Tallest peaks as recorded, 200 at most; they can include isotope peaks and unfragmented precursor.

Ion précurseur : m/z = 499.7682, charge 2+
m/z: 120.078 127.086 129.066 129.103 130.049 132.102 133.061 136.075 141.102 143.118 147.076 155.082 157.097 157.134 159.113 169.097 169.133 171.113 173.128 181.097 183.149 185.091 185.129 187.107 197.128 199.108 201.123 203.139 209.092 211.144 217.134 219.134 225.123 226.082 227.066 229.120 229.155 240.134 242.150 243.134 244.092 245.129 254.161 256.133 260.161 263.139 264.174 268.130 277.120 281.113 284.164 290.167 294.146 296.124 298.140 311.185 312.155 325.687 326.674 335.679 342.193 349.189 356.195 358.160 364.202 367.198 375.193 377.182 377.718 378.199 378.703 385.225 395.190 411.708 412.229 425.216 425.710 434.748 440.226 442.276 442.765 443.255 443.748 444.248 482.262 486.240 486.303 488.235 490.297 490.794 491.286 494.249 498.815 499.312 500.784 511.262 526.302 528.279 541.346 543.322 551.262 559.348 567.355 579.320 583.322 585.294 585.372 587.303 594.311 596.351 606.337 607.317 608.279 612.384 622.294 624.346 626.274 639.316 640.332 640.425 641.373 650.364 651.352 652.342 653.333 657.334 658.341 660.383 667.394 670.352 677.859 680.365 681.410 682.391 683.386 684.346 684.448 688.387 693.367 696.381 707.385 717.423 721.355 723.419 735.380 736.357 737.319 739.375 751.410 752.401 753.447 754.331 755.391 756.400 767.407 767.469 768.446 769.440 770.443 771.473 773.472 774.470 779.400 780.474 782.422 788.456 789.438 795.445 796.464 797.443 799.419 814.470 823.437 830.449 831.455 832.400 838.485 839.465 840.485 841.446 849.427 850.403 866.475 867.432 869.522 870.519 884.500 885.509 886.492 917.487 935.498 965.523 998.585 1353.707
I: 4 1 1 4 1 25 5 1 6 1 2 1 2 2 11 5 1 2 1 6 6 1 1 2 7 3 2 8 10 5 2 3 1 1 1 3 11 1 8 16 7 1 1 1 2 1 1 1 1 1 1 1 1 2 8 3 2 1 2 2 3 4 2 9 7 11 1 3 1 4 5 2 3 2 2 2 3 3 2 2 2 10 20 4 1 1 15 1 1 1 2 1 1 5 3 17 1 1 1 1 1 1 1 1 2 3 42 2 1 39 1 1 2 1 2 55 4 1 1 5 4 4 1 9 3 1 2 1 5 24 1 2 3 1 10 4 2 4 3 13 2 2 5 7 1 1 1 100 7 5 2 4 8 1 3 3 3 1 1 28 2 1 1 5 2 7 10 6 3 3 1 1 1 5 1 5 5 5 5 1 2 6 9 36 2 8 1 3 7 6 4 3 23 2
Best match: GPREALDQL
Conf.: 0.99
Runners-up: nothing close
Modifications: none | Chemical formula: C42H71N13O15 | Calculated mass: 997.5193 Da | Error: +2.6 ppm | Bonds covered: 7 of 8 | Source protein: Neurotrophin receptor-interacting factor homolog (ZNF274, Q96GC6) | Species: Homo sapiens | Neutral mass: 997.522 Da | Order not shown by the fragments: G1-P2
What each peak is: 127.086: a2; 132.102: y1; 155.082: b2; 242.150: y2-H2O; 243.134: y2-NH3; 256.133: b5 2+; 260.161: y2; 311.185: b3; 358.160: y3-NH3; 412.229: a4; 425.216: b8-H2O 2+; 425.710: b8-NH3 2+; 440.226: b4; 511.262: b5; 596.351: a6; 606.337: b6-H2O; 607.317: b6-NH3; 624.346: b6; 739.375: b7; 849.427: b8-H2O; 850.403: b8-NH3; 867.432: b8

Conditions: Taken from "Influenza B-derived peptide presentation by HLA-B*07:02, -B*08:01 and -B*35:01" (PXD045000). organism=Homo sapiens. Recorded for this sample: strain: C1R.B*07:02; material: B-lymphoblastoid cells; genotype: transfected with HLA-B*07:02; treatment: uninfected; extract: HLA class I peptides immunopurified with W6/32 antibody; fraction: pool 5. No protease was used to prepare these peptides. Recorded on Q Exactive.